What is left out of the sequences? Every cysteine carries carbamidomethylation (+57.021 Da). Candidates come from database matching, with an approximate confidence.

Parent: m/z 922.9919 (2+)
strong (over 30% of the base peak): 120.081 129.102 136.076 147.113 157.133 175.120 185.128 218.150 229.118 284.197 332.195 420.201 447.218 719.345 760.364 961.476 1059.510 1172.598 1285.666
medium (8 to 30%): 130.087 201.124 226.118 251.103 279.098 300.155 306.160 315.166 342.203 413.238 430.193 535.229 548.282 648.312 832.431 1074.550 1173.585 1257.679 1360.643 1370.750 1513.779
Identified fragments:
mz,ion
147.113,y1
218.150,y2
332.195,y3
447.218,y4
279.098,b2
548.282,b4
760.364,b6
1059.510,b9
1172.598,b10
1285.666,b11
1513.779,b13
129.102,y1-H2O
130.087,y1-NH3
201.124,y2-NH3
315.166,y3-NH3
430.193,y4-NH3
251.103,a2
1257.679,a11
229.118,internal-DI
300.155,internal-IGE
342.203,internal-LID
136.076,imm(Y)
What it could be:
- DYLRPDIGEILIDNAK - 99%
Formula: C82H133N21O27
Monoisotopic mass: 1843.9680 Da
Error: +0.7 ppm
Explained intensity: 55%
Backbone bonds with an ion: 10 of 15
Stretches of unproven order: D1-Y2, L3-R4, P5-D6, I7-E9
Likely co-fragmented peptide: ALVEANGDIELAIDNMR (2+), giving y1 175.120, b2 185.128, b3 284.197, y2 306.160, b4 413.238, y3 420.201, y4 535.229, y5 648.312, y6 719.345, y7 832.431, y8 961.476, y12 1360.643

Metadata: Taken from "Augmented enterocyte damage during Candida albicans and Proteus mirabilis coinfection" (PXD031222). Species listed for the study: Candida albicans and Proteus mirabilis HI4320. The sample: strain: HI4320; medium: KBM cell culture medium; treatment: none (unconditioned medium); time: 5 h. The sample was digested using trypsin. These spectra were measured on Q Exactive HF.